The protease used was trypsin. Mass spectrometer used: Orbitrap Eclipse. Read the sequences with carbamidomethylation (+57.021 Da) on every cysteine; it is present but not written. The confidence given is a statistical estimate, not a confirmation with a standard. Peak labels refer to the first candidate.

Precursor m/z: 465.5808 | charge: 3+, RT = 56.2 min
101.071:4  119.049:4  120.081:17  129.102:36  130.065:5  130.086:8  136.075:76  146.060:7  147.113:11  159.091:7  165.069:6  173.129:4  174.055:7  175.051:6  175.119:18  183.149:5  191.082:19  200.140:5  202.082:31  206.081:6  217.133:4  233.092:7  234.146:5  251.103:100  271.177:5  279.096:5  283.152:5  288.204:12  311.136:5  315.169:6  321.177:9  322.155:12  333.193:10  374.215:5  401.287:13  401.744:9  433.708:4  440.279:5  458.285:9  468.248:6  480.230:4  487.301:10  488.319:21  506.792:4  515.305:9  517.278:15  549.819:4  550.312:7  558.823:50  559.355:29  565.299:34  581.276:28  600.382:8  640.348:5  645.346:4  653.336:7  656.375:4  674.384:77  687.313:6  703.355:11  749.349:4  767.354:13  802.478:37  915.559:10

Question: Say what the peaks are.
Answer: [(136.08, "Imm-Y"), (175.12, "y(1)"), (202.08, "int. SN"), (251.10, "a(2)"), (271.18, "y(2)-NH3"), (279.10, "b(2)"), (288.20, "y(2)"), (315.17, "int. SNL"), (401.29, "y(3)"), (401.74, "y(7)++"), (458.29, "y(8)++"), (488.32, "y(4)"), (506.79, "y(9)-NH3++"), (515.31, "y(9)++"), (549.82, "y(10)-H2O++"), (550.31, "y(10)-NH3++"), (558.82, "y(10)++"), (559.36, "y(5)"), (640.35, "y(11)++"), (656.38, "y(6)-H2O"), (674.38, "y(6)"), (802.48, "y(7)"), (915.56, "y(8)")]

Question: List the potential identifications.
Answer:
* DYSNLKDASLLR (prob. 99%)

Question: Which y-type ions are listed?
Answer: y1, y2, y3, y4, y5, y6, y7, y8, y9, y10 and y11.

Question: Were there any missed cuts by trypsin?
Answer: Yes, 1; the enzyme did not cut after K6.

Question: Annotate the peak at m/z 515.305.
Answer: m/z 515.305 is assigned as y(9)++, that is, the last 9 residues (NLKDASLLR), charge 2+.

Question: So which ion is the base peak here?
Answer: Peak at m/z 251.103, assigned a(2): the first 2 residues (DY), charge 1+, minus CO.